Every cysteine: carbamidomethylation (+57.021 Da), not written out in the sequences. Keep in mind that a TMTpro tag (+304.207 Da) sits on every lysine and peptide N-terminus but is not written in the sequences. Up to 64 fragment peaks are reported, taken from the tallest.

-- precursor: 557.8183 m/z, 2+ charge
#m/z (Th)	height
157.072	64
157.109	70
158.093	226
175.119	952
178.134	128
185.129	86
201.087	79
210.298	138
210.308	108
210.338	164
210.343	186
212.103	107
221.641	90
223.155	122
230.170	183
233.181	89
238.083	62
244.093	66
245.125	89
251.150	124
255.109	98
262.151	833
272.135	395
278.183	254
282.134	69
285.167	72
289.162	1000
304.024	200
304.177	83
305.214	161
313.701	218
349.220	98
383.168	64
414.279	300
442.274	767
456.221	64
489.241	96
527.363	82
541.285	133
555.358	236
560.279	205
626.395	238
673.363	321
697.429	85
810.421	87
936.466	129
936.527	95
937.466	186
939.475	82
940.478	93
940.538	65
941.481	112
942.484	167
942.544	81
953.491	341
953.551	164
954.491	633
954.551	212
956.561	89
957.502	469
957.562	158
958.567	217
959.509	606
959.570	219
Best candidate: HLAAENR [99%]
Chemical formula: C41[13C]7H80N14[15N]2O14 | Calculated mass: 1113.6215 Da | Error: +0.4 ppm | Share of listed intensity explained: 40% | Bond coverage: 6 of 6 | Protein: Myosin-9 (Myh9, Q62812) | Protein positions: 861-867 | Species: Rattus norvegicus | Measured neutral mass: 1113.622 Da | Residues the ladder does not order: none
Interpreted peaks:
175.119,y1 +R
289.162,y2 +N
489.241,y4 +AE
245.125,y4++
560.279,y5 +A
673.363,y6 +L
442.274,b1 +H
555.358,b2 +L
626.395,b3 +A
697.429,b4 +A
349.220,b4++
157.109,y1-H2O
158.093,y1-NH3
272.135,y2-NH3
414.279,a1
527.363,a2
305.214,whole tag

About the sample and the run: Organism of origin: Rattus norvegicus. Sample details: strain: Wistar (RjHan:WI), male; material: liver; fraction: 2. The proteins were cleaved with trypsin. The spectra come from Q Exactive HF, and fragmentation was by HCD.